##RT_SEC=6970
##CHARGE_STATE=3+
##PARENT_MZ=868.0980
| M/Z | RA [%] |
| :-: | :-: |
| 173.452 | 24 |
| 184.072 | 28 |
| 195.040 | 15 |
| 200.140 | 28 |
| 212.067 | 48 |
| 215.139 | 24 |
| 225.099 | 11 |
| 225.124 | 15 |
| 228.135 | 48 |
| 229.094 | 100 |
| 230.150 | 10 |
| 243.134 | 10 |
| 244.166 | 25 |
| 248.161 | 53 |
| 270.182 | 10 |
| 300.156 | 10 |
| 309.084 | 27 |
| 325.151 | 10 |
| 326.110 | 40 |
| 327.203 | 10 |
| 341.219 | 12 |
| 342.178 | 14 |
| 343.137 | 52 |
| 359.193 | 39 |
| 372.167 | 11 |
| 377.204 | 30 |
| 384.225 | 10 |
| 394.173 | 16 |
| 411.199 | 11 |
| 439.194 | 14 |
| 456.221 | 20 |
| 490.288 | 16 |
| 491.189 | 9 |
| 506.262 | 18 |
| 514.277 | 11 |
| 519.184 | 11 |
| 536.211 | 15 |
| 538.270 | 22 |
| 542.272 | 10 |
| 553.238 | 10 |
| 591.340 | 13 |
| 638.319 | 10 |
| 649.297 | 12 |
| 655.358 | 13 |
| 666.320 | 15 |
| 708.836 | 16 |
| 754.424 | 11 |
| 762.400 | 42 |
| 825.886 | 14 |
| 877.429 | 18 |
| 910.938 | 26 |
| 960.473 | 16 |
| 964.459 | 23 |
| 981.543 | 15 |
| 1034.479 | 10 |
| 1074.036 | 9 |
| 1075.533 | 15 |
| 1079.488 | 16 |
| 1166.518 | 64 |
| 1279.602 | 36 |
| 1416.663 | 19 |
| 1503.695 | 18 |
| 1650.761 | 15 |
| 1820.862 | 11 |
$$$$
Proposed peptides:
* NNNLNLVGIFSHLSDSDGNTIETK, probability 99%
PTMs: none | Chemical formula: C110H176N32O41 | Intensity explained: 74% | Bond coverage: 18 of 23 | Observed mass: 2601.272 Da
Peaks accounted for: 200.140 internal NL-CO; 212.067 b2-NH3; 215.139 internal TI; 225.099 internal SH; 225.124 internal IE-H2O; 228.135 internal NL; 229.094 b2; 230.150 y2-H2O; 243.134 internal IE; 248.161 y2; 270.182 internal LVG; 326.110 b3-NH3; 327.203 internal NLV; 341.219 internal LNL; 342.178 internal NNL; 343.137 b3; 359.193 y3-H2O; 372.167 internal FSH; 377.204 y3; 384.225 internal NLVG; 439.194 b4-NH3; 456.221 b4; 490.288 y4; 553.238 b5-NH3; 591.340 y5; 666.320 b6-NH3; 708.836 y13²⁺; 762.400 y7; 825.886 y15²⁺; 877.429 y8; 910.938 y17²⁺; 960.473 y18²⁺; 964.459 y9; 1074.036 y20²⁺; 1079.488 y10; 1166.518 y11; 1279.602 y12; 1416.663 y13; 1503.695 y14; 1650.761 y15; 1820.862 y17

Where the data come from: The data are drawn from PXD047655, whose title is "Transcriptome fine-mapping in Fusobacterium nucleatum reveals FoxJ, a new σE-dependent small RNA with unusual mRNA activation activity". The sample was sourced from Fusobacterium nucleatum subsp. nucleatum ATCC 23726. Sample details: strain: ATCC 23726; material: cells; genome: NZ_CP028109.1. The proteins underwent trypsin digestion. The measurements used Orbitrap Fusion as the mass spectrometer and HCD for fragmentation.